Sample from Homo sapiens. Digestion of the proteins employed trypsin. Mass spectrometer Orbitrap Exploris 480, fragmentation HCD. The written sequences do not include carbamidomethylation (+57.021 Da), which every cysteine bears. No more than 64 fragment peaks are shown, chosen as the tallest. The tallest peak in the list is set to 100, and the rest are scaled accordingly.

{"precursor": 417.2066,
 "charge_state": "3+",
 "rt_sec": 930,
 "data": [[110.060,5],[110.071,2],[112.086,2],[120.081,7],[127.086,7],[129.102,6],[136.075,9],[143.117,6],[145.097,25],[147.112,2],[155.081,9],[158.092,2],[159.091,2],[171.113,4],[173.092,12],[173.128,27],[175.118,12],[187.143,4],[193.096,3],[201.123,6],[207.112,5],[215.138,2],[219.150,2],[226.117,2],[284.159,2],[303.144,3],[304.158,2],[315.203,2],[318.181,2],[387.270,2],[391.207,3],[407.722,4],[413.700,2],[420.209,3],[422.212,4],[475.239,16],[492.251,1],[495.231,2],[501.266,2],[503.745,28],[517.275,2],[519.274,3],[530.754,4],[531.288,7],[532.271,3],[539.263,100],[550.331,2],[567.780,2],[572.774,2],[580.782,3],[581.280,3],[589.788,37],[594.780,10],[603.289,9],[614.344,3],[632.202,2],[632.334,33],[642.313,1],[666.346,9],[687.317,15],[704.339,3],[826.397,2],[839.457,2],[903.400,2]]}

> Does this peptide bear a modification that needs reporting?
Nope.

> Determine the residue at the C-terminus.
Arginine, symbol R.

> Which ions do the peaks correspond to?
175.118 (y1 +R), 475.239 (y3 +WN), 687.317 (y5 +PD), 422.212 (y6²⁺ +R), 503.745 (y7²⁺ +Y), 539.263 (y8²⁺ +A), 589.788 (y9²⁺ +T), 173.092 (b2 +AT), 158.092 (y1-NH3), 826.397 (y6-NH3), 413.700 (y6-NH3²⁺), 495.231 (y7-NH3²⁺), 530.754 (y8-NH3²⁺), 580.782 (y9-H2O²⁺), 155.081 (b2-H2O), 226.117 (b3-H2O), 145.097 (a2), 391.207 (int. AYR), 112.086 (imm. R-NH3), 136.075 (imm. Y), 159.091 (imm. W), 581.280 (y9-H2O²⁺ iso1)

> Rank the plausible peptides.
ATAYRPDWNR
Reliability: near certain, 99%
Other possibilities: none in contention

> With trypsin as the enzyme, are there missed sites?
Count: 0.